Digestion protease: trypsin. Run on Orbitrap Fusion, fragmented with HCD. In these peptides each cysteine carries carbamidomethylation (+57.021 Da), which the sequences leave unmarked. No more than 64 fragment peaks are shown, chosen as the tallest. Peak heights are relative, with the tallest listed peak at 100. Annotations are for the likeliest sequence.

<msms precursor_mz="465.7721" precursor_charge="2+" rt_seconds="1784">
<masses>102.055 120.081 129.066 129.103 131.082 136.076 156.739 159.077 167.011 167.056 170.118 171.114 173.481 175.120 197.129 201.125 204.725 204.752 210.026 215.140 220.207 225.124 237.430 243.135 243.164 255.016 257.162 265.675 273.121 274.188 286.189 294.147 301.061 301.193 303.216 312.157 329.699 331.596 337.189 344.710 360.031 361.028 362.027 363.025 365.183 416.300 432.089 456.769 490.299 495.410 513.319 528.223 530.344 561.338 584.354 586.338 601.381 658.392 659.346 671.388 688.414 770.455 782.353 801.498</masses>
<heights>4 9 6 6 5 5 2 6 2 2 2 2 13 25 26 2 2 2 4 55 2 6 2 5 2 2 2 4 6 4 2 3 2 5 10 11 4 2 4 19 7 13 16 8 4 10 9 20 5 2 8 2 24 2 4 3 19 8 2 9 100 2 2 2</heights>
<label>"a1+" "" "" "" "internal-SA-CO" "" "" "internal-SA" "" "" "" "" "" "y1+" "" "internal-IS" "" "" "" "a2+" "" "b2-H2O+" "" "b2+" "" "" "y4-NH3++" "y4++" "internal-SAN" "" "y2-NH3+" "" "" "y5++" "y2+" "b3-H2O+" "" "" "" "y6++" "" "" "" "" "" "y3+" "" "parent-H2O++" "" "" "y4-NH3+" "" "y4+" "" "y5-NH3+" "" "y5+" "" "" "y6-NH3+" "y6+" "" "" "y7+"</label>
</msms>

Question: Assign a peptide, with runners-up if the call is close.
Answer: EISANIKR [99%]

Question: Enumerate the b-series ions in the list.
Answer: b2.

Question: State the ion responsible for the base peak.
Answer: The annotation at m/z 688.414 is y6+, which stands for the last 6 residues (SANIKR), charge 1+.